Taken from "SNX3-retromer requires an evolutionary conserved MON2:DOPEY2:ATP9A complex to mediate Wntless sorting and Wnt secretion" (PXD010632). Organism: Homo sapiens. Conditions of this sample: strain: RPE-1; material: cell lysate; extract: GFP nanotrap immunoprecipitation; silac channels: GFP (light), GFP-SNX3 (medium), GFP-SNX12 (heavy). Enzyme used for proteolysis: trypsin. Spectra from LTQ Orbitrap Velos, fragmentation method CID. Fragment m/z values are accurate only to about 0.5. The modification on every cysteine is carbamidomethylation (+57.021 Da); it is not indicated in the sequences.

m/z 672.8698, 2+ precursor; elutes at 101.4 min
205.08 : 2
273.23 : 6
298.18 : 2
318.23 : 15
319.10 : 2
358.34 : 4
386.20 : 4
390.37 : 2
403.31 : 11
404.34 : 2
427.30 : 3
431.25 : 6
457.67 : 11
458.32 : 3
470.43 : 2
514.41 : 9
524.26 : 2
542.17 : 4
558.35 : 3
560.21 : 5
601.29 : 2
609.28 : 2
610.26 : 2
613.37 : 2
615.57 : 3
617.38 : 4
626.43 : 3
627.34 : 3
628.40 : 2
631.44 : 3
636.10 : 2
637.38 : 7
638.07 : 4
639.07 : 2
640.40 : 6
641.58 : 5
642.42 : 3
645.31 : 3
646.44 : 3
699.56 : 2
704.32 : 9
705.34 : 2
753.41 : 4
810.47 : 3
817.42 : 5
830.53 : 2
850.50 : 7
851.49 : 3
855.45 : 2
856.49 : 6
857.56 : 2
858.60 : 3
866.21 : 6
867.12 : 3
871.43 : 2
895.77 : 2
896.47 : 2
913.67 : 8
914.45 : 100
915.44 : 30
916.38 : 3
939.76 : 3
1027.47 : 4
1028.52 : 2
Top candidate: FGLLPLSM[Oxidation]TSTR[Label:13C(6)]
Confidence: 99%
Chemical formula: C53[13C]6H99N15O18S
Precursor mass error: +2.7 ppm
Intensity explained: 57%
Bond coverage: 6 of 11
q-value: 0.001
Protein match: Conserved oligomeric Golgi complex subunit 1 (COG1, Q8WTW3)
Precursor neutral mass: 1343.725 Da
Stretches of unproven order: F1-G2, M8-R12
Fragment matches:
617.38 → y5
704.32 → y6 +S
817.42 → y7 +L
914.45 → y8 +P
457.67 → y8²⁺
1027.47 → y9 +L
514.41 → y9²⁺
205.08 → b2 +FG
318.23 → b3 +L
431.25 → b4 +L
896.47 → y8-H2O
403.31 → a4
613.37 → a6
705.34 → y6 isotope
915.44 → y8 isotope
1028.52 → y9 isotope